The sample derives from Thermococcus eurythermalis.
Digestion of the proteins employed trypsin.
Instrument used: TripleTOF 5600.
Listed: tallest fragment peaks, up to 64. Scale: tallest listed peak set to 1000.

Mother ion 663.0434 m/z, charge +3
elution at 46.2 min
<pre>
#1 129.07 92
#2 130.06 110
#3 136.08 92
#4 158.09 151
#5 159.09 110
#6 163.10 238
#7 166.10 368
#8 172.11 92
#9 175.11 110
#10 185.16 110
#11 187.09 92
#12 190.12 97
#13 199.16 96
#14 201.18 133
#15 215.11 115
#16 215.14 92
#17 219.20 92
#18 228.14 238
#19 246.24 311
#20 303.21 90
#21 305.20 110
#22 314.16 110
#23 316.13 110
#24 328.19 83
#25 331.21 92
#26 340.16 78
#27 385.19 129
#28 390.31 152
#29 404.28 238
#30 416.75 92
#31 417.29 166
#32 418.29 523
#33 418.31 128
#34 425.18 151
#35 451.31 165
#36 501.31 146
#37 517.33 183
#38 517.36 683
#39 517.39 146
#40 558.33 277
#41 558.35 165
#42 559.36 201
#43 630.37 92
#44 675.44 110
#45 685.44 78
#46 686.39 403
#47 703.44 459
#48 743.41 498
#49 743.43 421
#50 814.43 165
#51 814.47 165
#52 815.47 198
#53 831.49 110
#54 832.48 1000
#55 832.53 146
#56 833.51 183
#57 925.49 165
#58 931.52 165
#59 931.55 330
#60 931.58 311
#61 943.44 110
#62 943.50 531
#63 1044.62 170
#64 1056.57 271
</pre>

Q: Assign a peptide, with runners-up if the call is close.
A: [+304.2054]-LVWEVIEAGGAGAVVGR (confidence 99%)

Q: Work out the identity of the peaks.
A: int(AG) at 129.07 | immonium W at 159.09 | y_2-NH3 at 215.11 | y_3 at 331.21 | a_1 at 390.31 | b_1 at 418.29 | y_5 at 501.31 | b_2 at 517.36 | y_6 at 558.33 | a_3 at 675.44 | b_3-H2O at 685.44 | y_8 at 686.39 | b_3 at 703.44 | y_9 at 743.41 | y_10 at 814.47 | b_4 at 832.48 | y_11-H2O at 925.49 | b_5 at 931.55 | y_11 at 943.50 | b_6 at 1044.62 | y_12 at 1056.57

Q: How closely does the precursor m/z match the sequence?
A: Calculated m/z: 663.0474; error: -6.1 ppm.

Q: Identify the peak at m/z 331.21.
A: The peak at m/z 331.21 belongs to y_3, i.e. the last 3 residues (VGR), charge 1+.

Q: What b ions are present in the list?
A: b1, b2, b3, b4, b5 and b6.